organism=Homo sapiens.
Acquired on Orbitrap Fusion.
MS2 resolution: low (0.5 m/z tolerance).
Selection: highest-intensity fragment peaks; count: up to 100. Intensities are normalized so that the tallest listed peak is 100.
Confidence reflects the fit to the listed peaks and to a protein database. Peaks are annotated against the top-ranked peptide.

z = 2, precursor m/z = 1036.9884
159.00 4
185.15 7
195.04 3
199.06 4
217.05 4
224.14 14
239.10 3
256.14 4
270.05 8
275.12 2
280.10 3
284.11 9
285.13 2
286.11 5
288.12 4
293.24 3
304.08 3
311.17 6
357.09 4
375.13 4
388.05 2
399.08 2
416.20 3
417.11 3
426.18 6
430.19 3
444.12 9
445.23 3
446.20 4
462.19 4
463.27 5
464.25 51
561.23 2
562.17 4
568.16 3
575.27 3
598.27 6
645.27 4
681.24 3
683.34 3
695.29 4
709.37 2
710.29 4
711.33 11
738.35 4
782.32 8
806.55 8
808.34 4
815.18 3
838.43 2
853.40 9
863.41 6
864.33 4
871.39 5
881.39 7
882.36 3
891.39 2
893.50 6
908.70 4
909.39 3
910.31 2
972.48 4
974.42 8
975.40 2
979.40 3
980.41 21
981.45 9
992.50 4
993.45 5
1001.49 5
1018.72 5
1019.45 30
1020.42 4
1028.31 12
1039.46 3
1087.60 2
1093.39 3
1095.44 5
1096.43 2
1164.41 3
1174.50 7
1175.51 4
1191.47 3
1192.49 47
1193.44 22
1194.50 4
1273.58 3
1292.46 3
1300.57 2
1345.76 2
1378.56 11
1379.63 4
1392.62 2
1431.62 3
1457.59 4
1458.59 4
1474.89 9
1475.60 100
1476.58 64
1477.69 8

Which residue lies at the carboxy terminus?
Arginine (R).

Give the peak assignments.
ion	m/z
y1	185.15
y4	430.19
y7	645.27
y8	808.34
y9	909.39
y10	980.41
y11	1095.44
y12	1192.49
y13	1378.56
y14	1475.60
y15++	806.55
b3	288.12
b4	375.13
b5	462.19
b6	598.27
b7	695.29
b8	881.39
b10	1093.39
b11	1164.41
y9-H2O	891.39
y12-H2O	1174.50
b3-H2O	270.05
b4-H2O	357.09
b5-H2O	444.12
b8-H2O	863.41
a8	853.40
b5-H2O isotope	445.23
b8 isotope	882.36
y9 isotope	910.31
y10 isotope	981.45
y11 isotope	1096.43
y12 isotope	1193.44
y13 isotope	1379.63
y14 isotope	1476.58

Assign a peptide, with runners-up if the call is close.
ASESSK(+8)PWPDATYGTGSASR(+10) [99%]

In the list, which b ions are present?
b3, b4, b5, b6, b7, b8, b10 and b11.

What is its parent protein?
Thyroid hormone receptor-associated protein 3 (THRAP3, Q9Y2W1), residues 216 to 235.

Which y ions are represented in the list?
y1, y4, y7, y8, y9, y10, y11, y12, y13, y14 and y15.

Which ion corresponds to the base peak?
mz=1475.60; ion=y14; description=the last 14 residues (PWPDATYGTGSASR), charge 1+